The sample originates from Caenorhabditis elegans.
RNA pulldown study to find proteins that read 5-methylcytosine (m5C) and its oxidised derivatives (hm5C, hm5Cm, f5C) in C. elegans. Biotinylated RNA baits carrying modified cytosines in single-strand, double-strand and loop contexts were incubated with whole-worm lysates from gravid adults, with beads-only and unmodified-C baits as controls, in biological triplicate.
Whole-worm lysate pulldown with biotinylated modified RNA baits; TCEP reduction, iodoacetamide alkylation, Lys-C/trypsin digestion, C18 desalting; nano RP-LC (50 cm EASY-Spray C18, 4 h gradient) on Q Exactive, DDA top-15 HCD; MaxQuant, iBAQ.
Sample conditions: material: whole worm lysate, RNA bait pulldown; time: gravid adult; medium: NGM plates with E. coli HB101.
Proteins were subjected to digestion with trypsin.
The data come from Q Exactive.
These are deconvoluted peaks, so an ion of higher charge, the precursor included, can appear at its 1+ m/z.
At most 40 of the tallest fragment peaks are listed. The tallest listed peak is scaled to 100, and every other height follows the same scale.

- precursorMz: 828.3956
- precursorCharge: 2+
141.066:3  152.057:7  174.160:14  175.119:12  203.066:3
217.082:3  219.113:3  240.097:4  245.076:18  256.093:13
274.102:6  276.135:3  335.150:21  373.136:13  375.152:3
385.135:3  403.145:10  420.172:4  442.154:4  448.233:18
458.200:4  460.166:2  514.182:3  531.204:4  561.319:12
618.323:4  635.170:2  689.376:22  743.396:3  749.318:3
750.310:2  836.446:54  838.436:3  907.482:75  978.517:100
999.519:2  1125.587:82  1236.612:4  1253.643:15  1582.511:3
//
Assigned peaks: 141.066 -> b2-18, 175.119 -> y1, 203.066 -> internal SD, 217.082 -> internal DE-28, 219.113 -> internal FA, 245.076 -> internal DE, 256.093 -> b3-18, 274.102 -> b3, 276.135 -> internal QF, 335.150 -> y2, 373.136 -> internal DEQ, 375.152 -> a4, 385.135 -> b4-18, 403.145 -> b4, 448.233 -> y3, 460.166 -> internal SDEQ, 514.182 -> b5-17, 531.204 -> b5, 561.319 -> y4, 689.376 -> y5, 836.446 -> y6, 907.482 -> y7, 978.517 -> y8, 1125.587 -> y9, 1236.612 -> y10-17, 1253.643 -> y10
Candidate sequences:
1. ASDEQFAAFQIIC[Carbamidomethyl]R (prob. 99%)
Chemical formula: C72H110N20O23S
Monoisotopic mass: 1654.7773 Da
Matched intensity: 90%
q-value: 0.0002
Protein's organism: Caenorhabditis elegans